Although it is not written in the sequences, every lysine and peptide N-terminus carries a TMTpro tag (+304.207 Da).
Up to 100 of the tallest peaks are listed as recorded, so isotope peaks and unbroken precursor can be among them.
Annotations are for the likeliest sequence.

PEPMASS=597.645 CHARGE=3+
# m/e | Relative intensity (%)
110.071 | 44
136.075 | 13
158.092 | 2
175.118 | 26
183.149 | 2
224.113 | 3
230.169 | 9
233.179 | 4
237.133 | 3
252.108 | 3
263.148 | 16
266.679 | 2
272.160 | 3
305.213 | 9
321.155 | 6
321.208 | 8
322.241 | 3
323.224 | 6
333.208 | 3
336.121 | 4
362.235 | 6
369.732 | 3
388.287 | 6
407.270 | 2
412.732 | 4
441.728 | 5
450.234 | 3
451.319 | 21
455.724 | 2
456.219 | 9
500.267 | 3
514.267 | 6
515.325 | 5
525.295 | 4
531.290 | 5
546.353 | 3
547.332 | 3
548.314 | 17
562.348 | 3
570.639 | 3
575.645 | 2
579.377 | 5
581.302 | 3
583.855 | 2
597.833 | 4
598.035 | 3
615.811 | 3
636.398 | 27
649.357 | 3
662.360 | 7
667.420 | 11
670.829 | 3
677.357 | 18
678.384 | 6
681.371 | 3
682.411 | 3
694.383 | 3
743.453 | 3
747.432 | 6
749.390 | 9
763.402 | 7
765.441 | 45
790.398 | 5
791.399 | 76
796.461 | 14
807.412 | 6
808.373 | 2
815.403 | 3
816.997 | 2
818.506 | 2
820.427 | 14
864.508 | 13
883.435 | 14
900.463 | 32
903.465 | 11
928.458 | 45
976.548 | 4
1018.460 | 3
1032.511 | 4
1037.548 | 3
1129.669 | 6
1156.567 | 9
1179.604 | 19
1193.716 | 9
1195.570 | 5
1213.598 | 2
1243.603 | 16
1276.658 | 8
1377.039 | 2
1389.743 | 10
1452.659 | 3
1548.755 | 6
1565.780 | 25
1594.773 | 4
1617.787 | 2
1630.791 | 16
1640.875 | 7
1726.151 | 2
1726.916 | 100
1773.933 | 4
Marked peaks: 175.118 [y1]; 1179.604 [b8-CH4SO]; 548.314 [y4]; 1243.603 [b8]; 820.427 [y7]; 136.075 [imm. Y]; 667.420 [a3]; 903.465 [y8-CH4SO]; 1389.743 [b10-CH4SO]; 305.213 [tag ion]; 749.390 [y6]; 1276.658 [b9-CH4SO]; 662.360 [y5]; 321.155 [y2-NH3]; 678.384 [b3-NH3]; 531.290 [y4-NH3]; 1195.570 [y10-CH4SO]; 515.325 [b2-NH3]; 412.732 [b4++]; 1032.511 [y9-CH4SO]; 670.829 [b9++]; 266.679 [b2++]; 158.092 [y1-NH3]
Top candidate: ARYEM[+15.9949]ASNPLYR
Est. probability: 99%
Explained intensity: 22%
Bonds covered: 8 of 11
From protein: Integrin beta-5 (Itgb5, O70309)
Residues: 764-775

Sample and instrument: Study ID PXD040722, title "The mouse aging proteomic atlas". Derived from Mus musculus. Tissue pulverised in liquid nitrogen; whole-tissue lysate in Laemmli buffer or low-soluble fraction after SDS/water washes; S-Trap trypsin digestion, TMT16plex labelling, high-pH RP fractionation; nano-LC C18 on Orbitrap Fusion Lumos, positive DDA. Experimental condition: strain: C57BL/6J; genotype: wild type; mixed in run: ages 6, 15, 24 and 30 months. The enzyme used for digestion was trypsin. Run on Orbitrap Fusion Lumos.